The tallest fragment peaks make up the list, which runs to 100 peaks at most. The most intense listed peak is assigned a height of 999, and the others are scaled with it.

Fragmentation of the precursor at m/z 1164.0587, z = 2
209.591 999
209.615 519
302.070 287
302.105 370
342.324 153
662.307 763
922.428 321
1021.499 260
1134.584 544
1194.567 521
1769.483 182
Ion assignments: y7 (662.307), y11 (1134.584), y9 (922.428), y10 (1021.499)
Call: VSEGEFTDSQIIVM[Oxidation]LGENGTGK
Match confidence: 60%
Other contenders: none found

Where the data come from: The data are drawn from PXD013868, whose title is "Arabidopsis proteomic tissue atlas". The specimen is from Arabidopsis thaliana. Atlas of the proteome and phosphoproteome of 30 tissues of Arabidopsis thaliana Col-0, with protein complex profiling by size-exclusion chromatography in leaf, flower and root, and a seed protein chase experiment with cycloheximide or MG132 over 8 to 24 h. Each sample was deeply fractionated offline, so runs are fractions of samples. Sample conditions: strain: Columbia-0; genotype: wild type. The digest was prepared with trypsin. Instrument used: Q Exactive HF. Fragmentation used: HCD.